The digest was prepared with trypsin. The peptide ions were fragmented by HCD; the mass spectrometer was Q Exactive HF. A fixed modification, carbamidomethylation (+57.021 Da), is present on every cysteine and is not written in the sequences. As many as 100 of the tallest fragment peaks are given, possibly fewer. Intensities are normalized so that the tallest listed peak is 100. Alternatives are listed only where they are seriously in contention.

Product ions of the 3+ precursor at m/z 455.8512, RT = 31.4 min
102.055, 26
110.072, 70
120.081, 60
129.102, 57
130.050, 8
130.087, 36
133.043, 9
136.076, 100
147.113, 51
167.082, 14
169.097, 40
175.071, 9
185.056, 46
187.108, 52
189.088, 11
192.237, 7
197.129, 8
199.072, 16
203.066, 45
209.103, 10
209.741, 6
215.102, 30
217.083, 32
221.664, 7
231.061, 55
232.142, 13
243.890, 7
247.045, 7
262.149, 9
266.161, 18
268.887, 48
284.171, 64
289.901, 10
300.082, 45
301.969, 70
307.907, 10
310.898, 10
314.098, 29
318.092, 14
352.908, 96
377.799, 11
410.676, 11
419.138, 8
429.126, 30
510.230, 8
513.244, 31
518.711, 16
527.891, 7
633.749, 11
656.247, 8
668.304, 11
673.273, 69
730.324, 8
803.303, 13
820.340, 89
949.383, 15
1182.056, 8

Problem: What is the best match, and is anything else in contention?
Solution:
* VDDSEFCNDHK [firm]

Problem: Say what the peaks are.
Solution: 102.055 = immonium E, 110.072 = immonium H, 120.081 = immonium F, 129.102 = y(1)-H2O, 130.087 = y(1)-NH3, 133.043 = immonium C(cam), 147.113 = y(1), 187.108 = a(2), 215.102 = b(2), 266.161 = y(2)-H2O, 284.171 = y(2), 300.082 = internal DDS-H2O, 318.092 = internal DDS, 410.676 = y(6)(2+), 513.244 = y(4), 518.711 = y(8)(2+), 656.247 = y(5)-NH3, 673.273 = y(5), 803.303 = y(6)-NH3, 820.340 = y(6), 949.383 = y(7)

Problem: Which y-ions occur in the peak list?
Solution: y1, y2, y4, y5, y6, y7 and y8.